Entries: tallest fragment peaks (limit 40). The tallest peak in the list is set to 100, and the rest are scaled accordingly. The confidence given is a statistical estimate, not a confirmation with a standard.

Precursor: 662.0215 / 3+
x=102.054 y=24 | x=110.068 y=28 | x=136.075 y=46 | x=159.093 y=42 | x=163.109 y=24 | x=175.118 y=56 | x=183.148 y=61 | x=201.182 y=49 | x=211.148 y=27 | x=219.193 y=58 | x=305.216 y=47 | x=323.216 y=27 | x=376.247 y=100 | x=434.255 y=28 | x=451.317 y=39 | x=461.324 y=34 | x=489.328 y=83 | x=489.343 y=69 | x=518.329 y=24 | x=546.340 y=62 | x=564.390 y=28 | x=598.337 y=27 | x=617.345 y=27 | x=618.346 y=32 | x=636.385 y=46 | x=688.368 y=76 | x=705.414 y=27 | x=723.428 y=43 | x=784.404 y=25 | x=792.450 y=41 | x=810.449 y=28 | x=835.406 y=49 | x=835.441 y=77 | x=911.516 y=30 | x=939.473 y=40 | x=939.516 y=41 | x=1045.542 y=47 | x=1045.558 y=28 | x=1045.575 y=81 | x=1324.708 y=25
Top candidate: (+304.21)-ALFSSEPLFAEEIAR
Estimated confidence: high, 99%
Mods: an iTRAQ 8-plex tag on the N-terminus
Calculated monoisotopic mass: 1983.0620 Da
Precursor error: -9.7 ppm
Bond coverage: 7 of 14
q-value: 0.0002
Order not fixed by the main ion series: F3-S4, S5-E6, P7-L8, A10-A14
Marked peaks:
  376.247 b1+
  489.328 b2+
  1045.575 y9+
  835.441 y7+
  688.368 y6+
  175.118 y1+
  723.428 b4+
  939.516 b6+
  792.450 b5-H2O+
  911.516 a6+
  705.414 b4-H2O+
  102.054 imm(E)

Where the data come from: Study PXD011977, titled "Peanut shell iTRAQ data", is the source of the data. Sampled organism(s): Arachis hypogaea. Sample conditions: run type: fraction series; material: shell; extract: high-pH reversed-phase peptide fraction; itraq channels: mixed treatment conditions. Cleaved with trypsin. Instrument used: TripleTOF 5600.